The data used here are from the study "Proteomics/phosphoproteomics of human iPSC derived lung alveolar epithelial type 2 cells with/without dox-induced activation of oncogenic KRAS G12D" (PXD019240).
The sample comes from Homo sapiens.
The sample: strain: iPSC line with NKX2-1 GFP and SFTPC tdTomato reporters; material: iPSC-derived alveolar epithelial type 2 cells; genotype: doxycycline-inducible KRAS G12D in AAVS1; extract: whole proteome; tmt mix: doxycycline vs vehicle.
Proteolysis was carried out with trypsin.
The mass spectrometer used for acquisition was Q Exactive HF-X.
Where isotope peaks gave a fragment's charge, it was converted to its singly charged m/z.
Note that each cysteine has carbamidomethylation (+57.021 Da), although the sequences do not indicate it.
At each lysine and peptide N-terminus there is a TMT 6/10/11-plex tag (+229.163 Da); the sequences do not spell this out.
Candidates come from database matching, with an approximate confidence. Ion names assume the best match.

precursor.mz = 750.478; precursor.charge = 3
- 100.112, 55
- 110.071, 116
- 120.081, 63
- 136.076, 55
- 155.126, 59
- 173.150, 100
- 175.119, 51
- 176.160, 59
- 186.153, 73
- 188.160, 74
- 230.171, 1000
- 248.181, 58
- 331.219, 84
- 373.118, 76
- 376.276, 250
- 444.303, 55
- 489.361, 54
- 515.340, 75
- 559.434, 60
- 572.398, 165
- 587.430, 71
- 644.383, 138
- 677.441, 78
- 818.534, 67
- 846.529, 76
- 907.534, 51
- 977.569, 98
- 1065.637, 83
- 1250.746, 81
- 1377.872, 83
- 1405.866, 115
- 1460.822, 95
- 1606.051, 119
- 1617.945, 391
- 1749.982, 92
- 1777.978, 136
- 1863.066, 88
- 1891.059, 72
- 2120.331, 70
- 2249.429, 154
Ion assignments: 230.17: tag ion, 331.22: b1, 376.28: y1, 444.30: b2, 515.34: b3, 572.40: y3, 644.38: b4, 1606.05: y11, 2249.43: precursor
Best hit: TLAEPPAKGLLQPVK
Match confidence: 0.90
Modifications: only the fixed ones
Formula: C96[13C]12H184N21[15N]3O26
Calculated monoisotopic mass: 2248.4127 Da
Intensity explained: 43%
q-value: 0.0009
Protein: Nucleolar protein 6 (NOL6, Q9H6R4)
Protein positions: 40-54
Protein's organism: Homo sapiens
Observed mass: 2248.412 Da